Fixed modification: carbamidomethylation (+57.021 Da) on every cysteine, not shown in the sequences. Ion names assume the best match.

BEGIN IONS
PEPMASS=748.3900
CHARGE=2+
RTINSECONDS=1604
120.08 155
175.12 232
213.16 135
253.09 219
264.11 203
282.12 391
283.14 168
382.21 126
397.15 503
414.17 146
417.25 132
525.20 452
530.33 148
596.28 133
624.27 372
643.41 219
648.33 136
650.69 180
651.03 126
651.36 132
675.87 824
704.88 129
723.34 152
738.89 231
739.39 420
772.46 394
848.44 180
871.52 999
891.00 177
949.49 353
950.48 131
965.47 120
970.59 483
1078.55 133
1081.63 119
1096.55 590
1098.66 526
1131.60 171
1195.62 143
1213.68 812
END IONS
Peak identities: 871.52 -> y7, 675.87 -> y11++, 1213.68 -> y10, 1098.66 -> y9, 397.15 -> b4, 970.59 -> y8, 525.20 -> b5, 739.39 -> precursor-NH3++, 772.46 -> y6, 282.12 -> b3, 624.27 -> b6, 175.12 -> y1, 738.89 -> precursor-H2O++, 643.41 -> y5, 253.09 -> internal-HD, 264.11 -> b3-H2O, 723.34 -> b7, 530.33 -> y4, 596.28 -> a6, 1078.55 -> b10, 417.25 -> y3, 965.47 -> b9, 1081.63 -> y9-NH3
Leading candidate: SGHDQVVELLLER with an M+1 precursor (90%)
Calculated monoisotopic mass: 1493.7838 Da; Protein: Ankyrin-2 (ANK2, Q01484); Protein positions: 309-321; Observed mass: 1494.765 Da (M+1 peak)

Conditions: The biological source of the sample is Homo sapiens. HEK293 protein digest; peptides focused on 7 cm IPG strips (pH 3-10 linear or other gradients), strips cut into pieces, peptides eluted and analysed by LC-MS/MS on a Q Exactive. Experimental condition: run type: fraction series; strain: HEK293; material: cells; fraction: 07. Digested with trypsin. The technique used to fragment the peptides was HCD.